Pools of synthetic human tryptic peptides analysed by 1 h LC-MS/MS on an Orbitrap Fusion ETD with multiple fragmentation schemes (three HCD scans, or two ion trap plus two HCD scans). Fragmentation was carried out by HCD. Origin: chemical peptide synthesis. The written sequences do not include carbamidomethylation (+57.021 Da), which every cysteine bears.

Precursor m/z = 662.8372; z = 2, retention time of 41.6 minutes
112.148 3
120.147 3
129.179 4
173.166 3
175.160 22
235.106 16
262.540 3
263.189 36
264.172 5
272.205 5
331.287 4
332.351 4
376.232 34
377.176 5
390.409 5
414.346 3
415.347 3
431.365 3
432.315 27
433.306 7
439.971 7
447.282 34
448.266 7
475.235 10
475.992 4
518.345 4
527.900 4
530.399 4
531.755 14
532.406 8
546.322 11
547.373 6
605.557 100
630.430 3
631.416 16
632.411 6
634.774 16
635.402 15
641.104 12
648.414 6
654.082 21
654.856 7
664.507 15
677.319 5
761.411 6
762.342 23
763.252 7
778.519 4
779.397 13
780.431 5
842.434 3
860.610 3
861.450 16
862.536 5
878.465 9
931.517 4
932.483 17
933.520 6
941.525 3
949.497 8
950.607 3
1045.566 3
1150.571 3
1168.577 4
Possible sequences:
#1 DFLAVMTDTRR: highly likely, 90%
Elemental formula: C56H93N17O18S
Monoisotopic mass: 1323.6605 Da
Error: -0.5 ppm
Bond coverage: 4 of 10
Observed mass: 1323.660 Da
Stretches of unproven order: D1-L3, M6-R10
Fragment assignments:
mz,ion
235.11,a2
762.34,y6-NH3
779.40,y6
878.47,y7
949.50,y8
1045.57,y9-NH3
1150.57,b10